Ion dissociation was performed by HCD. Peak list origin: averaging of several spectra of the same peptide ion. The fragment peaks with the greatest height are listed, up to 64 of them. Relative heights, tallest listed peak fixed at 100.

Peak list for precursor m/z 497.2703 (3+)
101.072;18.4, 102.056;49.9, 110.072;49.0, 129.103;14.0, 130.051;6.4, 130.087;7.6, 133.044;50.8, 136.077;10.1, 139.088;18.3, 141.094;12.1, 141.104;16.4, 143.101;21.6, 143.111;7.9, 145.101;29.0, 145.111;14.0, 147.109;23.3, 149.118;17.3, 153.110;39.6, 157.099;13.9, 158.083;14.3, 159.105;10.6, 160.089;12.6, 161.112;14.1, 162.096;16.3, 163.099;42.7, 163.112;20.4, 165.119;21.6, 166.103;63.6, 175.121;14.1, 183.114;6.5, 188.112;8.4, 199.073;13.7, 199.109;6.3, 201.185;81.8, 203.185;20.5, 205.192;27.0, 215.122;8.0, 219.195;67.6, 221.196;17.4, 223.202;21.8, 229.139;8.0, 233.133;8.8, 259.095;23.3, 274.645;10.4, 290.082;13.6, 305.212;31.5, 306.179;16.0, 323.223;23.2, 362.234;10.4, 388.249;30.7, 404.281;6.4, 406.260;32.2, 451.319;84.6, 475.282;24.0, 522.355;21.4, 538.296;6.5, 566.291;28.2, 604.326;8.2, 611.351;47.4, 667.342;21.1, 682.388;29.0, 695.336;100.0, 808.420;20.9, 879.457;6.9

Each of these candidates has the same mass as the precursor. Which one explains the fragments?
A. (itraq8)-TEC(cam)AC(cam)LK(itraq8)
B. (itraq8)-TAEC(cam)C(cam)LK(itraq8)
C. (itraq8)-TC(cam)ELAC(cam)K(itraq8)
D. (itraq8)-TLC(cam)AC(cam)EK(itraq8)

Best fit: C
The matched b and y ions number 3 for A, 2 for B, 9 for C and 2 for D.

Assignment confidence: 99%
Peak assignments:
102.056,E immonium
133.044,C(cam) immonium
305.212,intact tag
306.179,y2++
406.260,b1
451.319,y1
538.296,a2
566.291,b2
611.351,y2
667.342,a3
682.388,y3
695.336,b3
808.420,b4
879.457,b5